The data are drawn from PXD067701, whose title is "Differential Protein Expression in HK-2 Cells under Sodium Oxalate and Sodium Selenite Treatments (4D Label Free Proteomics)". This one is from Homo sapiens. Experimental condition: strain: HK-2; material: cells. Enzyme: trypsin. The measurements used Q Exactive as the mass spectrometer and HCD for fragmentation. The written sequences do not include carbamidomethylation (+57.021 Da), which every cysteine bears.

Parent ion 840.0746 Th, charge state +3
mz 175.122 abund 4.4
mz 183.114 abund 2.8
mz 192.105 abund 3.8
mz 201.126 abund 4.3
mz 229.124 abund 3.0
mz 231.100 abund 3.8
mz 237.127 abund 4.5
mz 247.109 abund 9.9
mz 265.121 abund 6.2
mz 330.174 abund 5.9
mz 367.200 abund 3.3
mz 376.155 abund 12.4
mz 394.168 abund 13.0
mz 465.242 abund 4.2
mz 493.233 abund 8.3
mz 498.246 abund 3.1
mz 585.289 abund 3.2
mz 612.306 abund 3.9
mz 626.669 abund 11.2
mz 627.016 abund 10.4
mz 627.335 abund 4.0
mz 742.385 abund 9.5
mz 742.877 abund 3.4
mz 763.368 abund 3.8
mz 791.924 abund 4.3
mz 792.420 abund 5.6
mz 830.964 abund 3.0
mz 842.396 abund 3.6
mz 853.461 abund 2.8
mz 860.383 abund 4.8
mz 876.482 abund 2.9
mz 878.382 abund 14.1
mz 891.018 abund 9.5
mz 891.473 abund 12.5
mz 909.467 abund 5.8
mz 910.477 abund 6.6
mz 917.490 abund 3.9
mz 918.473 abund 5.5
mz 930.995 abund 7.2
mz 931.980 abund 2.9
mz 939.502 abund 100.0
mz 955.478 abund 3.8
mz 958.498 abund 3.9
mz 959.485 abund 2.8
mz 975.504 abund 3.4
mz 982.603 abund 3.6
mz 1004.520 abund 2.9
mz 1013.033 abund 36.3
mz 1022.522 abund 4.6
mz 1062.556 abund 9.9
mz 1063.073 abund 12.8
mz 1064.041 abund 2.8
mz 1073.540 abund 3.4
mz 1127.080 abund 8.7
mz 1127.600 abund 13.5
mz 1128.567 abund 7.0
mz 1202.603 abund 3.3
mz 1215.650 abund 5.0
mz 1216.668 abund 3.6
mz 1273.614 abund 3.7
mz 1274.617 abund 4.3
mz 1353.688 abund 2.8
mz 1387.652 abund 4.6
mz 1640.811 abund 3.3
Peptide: FPPLGGGGGIGYEANPGVPPATMSGSM
Confidence in the match: 90%
Other possibilities: -
Modified residues: none
Molecular formula: C111H168N28O35S2
Error: +13.9 ppm
Source protein: Splicing factor, proline- and glutamine-rich (SFPQ, P23246)
Organism: Homo sapiens
Peptide ends: one end was not made by the enzyme
Assignments: 878.382 = y9 | 910.477 = b11 | 1387.652 = b15 | 1274.617 = b14 M+1 | 1273.614 = b14 | 1073.540 = b12 | 1640.811 = b18 | 1202.603 = b13 | 853.461 = b10